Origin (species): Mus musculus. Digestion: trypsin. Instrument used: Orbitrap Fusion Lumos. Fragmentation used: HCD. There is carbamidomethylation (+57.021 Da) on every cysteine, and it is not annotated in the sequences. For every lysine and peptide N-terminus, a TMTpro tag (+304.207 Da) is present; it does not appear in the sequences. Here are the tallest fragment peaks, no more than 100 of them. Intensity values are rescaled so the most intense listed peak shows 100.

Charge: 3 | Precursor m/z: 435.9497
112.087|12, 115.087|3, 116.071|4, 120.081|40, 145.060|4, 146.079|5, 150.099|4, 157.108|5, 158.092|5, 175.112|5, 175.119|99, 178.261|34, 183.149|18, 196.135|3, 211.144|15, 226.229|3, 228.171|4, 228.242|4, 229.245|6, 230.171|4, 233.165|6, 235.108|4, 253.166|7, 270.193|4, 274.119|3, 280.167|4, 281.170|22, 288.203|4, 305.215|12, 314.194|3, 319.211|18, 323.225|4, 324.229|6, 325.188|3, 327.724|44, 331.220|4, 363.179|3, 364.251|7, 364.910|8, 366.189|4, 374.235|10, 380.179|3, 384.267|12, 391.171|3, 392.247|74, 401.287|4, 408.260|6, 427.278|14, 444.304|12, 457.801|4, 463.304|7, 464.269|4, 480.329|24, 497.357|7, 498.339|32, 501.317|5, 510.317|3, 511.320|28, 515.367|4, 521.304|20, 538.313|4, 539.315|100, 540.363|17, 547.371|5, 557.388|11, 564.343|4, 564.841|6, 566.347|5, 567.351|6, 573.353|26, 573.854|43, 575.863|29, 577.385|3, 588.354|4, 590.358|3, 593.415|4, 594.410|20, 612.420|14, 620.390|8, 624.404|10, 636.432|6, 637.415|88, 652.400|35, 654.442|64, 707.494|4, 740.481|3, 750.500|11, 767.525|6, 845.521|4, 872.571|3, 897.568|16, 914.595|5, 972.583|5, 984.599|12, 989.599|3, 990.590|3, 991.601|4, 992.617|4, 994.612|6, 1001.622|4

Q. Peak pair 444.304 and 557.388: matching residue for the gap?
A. The distance between the peaks is 113.084, which fits the residue mass of leucine or isoleucine (L/I), 113.084.

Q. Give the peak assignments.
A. y1 = 175.119, y2 = 331.220, y3 = 444.304, y4 = 557.388, y5 = 654.442, y5^2 = 327.724, y6 = 767.525, y6^2 = 384.267, y7 = 914.595, y7^2 = 457.801, b1 = 392.247, b2 = 539.315, b3 = 652.400, y1-H2O = 157.108, y1-NH3 = 158.092, y2-NH3 = 314.194, y3-NH3 = 427.278, y4-NH3 = 540.363, y5-NH3 = 637.415, y5-NH3^2 = 319.211, y6-NH3 = 750.500, y7-NH3 = 897.568, b2-H2O = 521.304, a1 = 364.251, a2 = 511.320, a3 = 624.404, LP-CO internal = 183.149, LP internal = 211.144, LR internal = 270.193, LPL internal = 324.229, PLLR internal = 480.329, imm R-NH3 = 112.087, imm F = 120.081, intact tag = 305.215

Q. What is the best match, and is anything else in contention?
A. SFLPLLRR (prob. 0.99)

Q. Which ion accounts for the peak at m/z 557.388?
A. Ion: y4. m/z: 557.388. Corresponds to the last 4 residues (LLRR), charge 1+.